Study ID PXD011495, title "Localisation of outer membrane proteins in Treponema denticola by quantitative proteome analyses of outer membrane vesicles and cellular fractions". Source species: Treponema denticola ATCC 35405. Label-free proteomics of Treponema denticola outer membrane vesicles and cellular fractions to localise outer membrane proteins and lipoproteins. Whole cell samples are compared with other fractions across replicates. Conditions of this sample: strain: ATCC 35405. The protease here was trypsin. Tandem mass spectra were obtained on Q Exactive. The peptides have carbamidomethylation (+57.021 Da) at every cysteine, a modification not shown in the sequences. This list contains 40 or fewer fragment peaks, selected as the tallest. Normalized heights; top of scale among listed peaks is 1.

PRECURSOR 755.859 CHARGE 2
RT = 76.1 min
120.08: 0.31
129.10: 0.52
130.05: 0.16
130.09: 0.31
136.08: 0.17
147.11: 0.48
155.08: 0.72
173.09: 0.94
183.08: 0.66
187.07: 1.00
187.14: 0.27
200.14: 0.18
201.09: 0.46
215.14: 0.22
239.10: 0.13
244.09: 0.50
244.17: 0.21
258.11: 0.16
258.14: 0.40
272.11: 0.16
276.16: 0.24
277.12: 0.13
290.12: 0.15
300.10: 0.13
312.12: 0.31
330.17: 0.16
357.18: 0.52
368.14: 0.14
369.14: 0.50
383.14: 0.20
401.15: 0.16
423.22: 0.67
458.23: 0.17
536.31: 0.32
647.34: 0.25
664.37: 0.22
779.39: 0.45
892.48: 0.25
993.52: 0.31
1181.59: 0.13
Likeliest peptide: EAEGMTLDQLFEK (99%)
Bond coverage: 10 of 12
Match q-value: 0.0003
Source protein: Lipoprotein (TDE_0186, Q73RA5)
Residues: 36-48
Species: Treponema denticola
Observed mass: 1509.703 Da
Order not shown by the fragments: E1-A2, G4-M5
Assigned peaks:
120.08 Imm-F
129.10 y1-H2O
130.09 y1-NH3
147.11 y1
173.09 a2
183.08 b2-H2O
187.07 internal EG
187.14 internal TL-CO
201.09 b2
215.14 internal TL
244.09 internal DQ
258.11 internal AEG
258.14 y2-H2O
272.11 internal GMT-H2O
276.16 y2
277.12 internal FE
290.12 internal GMT
312.12 b3-H2O
330.17 internal TLD
357.18 internal LDQ
369.14 b4-H2O
423.22 y3
458.23 internal TLDQ
536.31 y4
647.34 y5-NH3
664.37 y5
779.39 y6
892.48 y7
993.52 y8
1181.59 y10